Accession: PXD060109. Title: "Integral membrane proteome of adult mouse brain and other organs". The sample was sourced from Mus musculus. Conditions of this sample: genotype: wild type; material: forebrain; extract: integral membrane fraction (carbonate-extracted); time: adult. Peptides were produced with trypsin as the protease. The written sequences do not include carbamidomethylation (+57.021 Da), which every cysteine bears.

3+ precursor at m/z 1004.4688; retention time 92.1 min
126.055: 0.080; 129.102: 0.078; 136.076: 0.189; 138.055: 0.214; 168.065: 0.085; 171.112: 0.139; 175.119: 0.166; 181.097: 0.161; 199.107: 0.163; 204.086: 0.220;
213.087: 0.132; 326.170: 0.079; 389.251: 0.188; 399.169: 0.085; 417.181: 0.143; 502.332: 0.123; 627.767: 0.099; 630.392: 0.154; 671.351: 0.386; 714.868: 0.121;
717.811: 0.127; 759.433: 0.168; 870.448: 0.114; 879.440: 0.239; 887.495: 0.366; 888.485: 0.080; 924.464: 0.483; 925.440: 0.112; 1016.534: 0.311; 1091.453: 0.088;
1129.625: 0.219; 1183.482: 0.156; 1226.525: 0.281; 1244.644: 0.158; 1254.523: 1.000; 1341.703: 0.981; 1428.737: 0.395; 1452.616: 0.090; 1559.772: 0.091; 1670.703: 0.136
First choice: YSEDSRETTGGAPTMSPDLEQEQLTIR (confidence 99%)
PTMs: none; Theoretical neutral mass: 3010.3826 Da; Error: +0.7 ppm; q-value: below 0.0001; Protein match: Reticulon-3 (Rtn3, Q9ES97); Location: 658-684; Species: Mus musculus; Measured neutral mass: 3010.385 Da
Peak annotations:
175.119 → y1+ +R
389.251 → y3+ +TI
502.332 → y4+ +L
630.392 → y5+ +Q
759.433 → y6+ +E
887.495 → y7+ +Q
1016.534 → y8+ +E
1129.625 → y9+ +L
1244.644 → y10+ +D
1341.703 → y11+ +P
671.351 → y11++
1428.737 → y12+ +S
714.868 → y12++
1559.772 → y13+ +M
879.440 → y15++ +PT
1183.482 → b11+
1254.523 → b12+ +A
627.767 → b12++
1452.616 → b14+ +PT
1670.703 → b16+ +MS
870.448 → y15-H2O++
717.811 → b14-H2O++
1226.525 → a12+
171.112 → internal-PT-CO
181.097 → internal-PT-H2O
199.107 → internal-PT
213.087 → internal-PD
326.170 → internal-PDL
417.181 → internal-PTMS
136.076 → imm. Y